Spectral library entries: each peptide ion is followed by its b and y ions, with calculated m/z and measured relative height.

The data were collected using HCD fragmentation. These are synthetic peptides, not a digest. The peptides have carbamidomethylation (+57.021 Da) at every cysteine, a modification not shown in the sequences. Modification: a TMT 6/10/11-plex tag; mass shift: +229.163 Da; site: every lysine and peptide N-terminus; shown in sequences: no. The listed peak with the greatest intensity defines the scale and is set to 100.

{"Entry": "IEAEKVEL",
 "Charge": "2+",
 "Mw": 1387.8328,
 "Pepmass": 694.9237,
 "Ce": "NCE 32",
 "mz": [343.254, 472.297, 515.321, 543.334, 564.855, 629.376, 672.377, 717.471, 846.513, 917.551, 1046.593],
 "intensity": [34.0, 28.0, 34.0, 10.0, 56.0, 100.0, 13.0, 15.0, 7.0, 20.0, 28.0],
 "assignment": ["b1", "b2", "b5^2+", "b3", "b6^2+", "b7^2+", "b4", "y4", "y5", "y6", "y7"]}

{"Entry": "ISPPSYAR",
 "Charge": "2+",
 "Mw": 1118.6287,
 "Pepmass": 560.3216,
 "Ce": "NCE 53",
 "mz": [175.119, 246.156, 343.254, 409.219, 430.286, 496.251, 527.339, 593.304, 690.357, 711.424, 777.389],
 "intensity": [72.0, 10.0, 53.0, 6.0, 100.0, 3.0, 3.0, 8.0, 11.0, 6.0, 4.0],
 "assignment": ["y1", "y2", "b1", "y3", "b2", "y4", "b3", "y5", "y6", "b5", "y7"]}

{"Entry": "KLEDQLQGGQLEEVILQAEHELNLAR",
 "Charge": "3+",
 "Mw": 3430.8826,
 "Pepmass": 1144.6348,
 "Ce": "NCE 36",
 "mz": [175.119, 472.794, 536.824, 593.366, 657.395, 685.906, 714.417, 778.446, 834.988, 852.469, 899.509, 944.582, 964.030, 981.511, 1013.565, 1052.548, 1070.107, 1126.649, 1180.607, 1293.691, 1313.783, 1406.775, 1634.886],
 "intensity": [10.0, 37.0, 23.0, 14.0, 44.0, 12.0, 15.0, 71.0, 30.0, 30.0, 67.0, 25.0, 100.0, 14.0, 61.0, 36.0, 11.0, 9.0, 33.0, 43.0, 9.0, 32.0, 8.0],
 "assignment": ["y1", "b4^2+", "b5^2+", "b6^2+", "b7^2+", "b8^2+", "b9^2+", "b10^2+", "b11^2+", "y7", "b12^2+", "b4", "b13^2+", "y8", "b14^2+", "y9", "b15^2+", "b16^2+", "y10", "y11", "b7", "y12", "y14"]}

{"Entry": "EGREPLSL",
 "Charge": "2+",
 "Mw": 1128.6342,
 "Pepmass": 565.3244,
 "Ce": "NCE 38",
 "mz": [132.102, 219.134, 332.218, 351.193, 359.213, 399.719, 416.234, 429.271, 456.261, 499.777, 558.313, 572.335, 701.378, 771.436, 798.431, 911.515],
 "intensity": [33.3, 94.9, 5.1, 100.0, 38.5, 66.7, 7.7, 33.3, 59.0, 84.6, 5.1, 15.4, 10.3, 46.1, 5.1, 7.7],
 "assignment": ["y1", "y2", "y3", "b4^2+", "b1", "b5^2+", "b2", "y4", "b6^2+", "b7^2+", "y5", "b3", "b4", "y7", "b5", "b6"]}

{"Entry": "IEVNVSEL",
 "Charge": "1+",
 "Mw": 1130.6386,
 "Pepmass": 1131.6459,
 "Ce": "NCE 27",
 "mz": [343.254, 472.297, 561.288, 571.365, 685.408, 784.477, 789.399, 871.509, 1000.551],
 "intensity": [24.0, 46.0, 1.0, 52.0, 65.0, 100.0, 1.0, 33.0, 52.0],
 "assignment": ["b1", "b2", "y5", "b3", "b4", "b5", "y7", "b6", "b7"]}

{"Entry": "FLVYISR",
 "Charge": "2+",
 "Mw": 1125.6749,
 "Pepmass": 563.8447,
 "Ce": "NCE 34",
 "mz": [175.119, 262.151, 375.235, 377.239, 490.323, 538.298, 589.391, 637.367, 750.451, 752.454, 865.539, 952.570],
 "intensity": [100.0, 9.0, 7.0, 41.0, 35.0, 15.0, 77.0, 23.0, 37.0, 81.0, 35.0, 19.0],
 "assignment": ["y1", "y2", "y3", "b1", "b2", "y4", "b3", "y5", "y6", "b4", "b5", "b6"]}

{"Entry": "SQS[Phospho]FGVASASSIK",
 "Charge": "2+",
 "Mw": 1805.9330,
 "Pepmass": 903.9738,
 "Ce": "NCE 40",
 "mz": [317.202, 376.276, 445.261, 489.360, 576.392, 663.424, 734.461, 821.493, 892.530, 1048.620, 1195.688],
 "intensity": [37.0, 100.0, 21.0, 17.0, 14.0, 19.0, 11.0, 11.0, 12.0, 6.0, 4.0],
 "assignment": ["b1", "y1", "b2", "y2", "y3", "y4", "y5", "y6", "y7", "y9", "y10"]}

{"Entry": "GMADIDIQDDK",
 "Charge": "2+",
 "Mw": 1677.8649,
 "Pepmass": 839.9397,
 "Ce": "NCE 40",
 "mz": [287.192, 376.276, 418.232, 489.269, 491.303, 604.296, 606.330, 717.380, 734.388, 832.407, 847.472, 945.491, 962.499, 1073.550, 1075.583, 1188.577],
 "intensity": [33.0, 73.0, 30.0, 17.0, 34.0, 100.0, 12.0, 12.0, 12.0, 79.0, 11.0, 6.0, 8.0, 4.0, 5.0, 5.0],
 "assignment": ["b1", "y1", "b2", "b3", "y2", "b4", "y3", "b5", "y4", "b6", "y5", "b7", "y6", "b8", "y7", "b9"]}